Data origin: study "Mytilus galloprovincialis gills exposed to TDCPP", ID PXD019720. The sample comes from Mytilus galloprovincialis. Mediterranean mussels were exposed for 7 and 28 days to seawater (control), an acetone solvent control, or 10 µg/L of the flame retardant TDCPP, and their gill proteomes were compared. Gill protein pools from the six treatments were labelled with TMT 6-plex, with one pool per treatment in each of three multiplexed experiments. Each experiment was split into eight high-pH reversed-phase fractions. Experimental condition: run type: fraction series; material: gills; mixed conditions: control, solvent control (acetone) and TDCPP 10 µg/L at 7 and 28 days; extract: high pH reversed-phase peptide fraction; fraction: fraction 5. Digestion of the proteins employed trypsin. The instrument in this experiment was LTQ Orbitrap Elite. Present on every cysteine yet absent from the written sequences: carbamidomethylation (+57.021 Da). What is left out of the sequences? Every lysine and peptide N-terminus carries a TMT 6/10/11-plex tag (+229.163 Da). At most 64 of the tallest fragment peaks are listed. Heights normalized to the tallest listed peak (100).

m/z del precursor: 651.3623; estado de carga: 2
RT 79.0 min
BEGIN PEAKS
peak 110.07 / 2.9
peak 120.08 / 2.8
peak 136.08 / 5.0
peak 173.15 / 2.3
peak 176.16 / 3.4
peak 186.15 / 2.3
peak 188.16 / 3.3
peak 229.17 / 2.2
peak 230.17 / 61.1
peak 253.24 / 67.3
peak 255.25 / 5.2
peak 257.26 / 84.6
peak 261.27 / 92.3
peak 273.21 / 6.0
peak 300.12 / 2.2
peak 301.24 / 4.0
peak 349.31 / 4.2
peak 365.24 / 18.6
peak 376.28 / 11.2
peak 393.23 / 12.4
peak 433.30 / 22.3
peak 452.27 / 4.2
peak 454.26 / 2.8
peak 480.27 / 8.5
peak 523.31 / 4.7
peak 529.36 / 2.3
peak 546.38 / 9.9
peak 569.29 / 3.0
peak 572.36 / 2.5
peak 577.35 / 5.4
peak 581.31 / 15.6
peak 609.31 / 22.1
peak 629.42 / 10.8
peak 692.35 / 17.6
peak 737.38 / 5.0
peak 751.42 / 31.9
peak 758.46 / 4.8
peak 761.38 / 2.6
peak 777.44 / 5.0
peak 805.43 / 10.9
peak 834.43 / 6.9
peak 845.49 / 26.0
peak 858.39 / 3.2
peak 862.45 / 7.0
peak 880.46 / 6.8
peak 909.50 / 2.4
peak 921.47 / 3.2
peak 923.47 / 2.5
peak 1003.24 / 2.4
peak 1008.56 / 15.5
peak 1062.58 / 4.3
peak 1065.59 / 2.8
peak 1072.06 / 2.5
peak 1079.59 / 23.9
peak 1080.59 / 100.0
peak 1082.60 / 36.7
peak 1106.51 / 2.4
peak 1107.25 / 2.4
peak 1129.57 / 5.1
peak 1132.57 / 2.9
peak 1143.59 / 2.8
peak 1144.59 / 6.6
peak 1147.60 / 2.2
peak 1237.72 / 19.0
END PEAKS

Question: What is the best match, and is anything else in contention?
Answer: YSEM[Oxidation]IGK
Probability correct: 0.98

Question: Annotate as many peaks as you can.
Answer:
- Imm-Y, 136.08
- cleaved tag, 230.17
- a1, 365.24
- y1, 376.28
- b1, 393.23
- y2, 433.30
- a2, 452.27
- b2, 480.27
- y3-NH3, 529.36
- y3, 546.38
- a3, 581.31
- b3, 609.31
- y4-CH4SO, 629.42
- b4-CH4SO, 692.35
- y5-CH4SO, 758.46
- y5-NH3, 805.43
- y6-CH4SO, 845.49
- b6-CH4SO, 862.45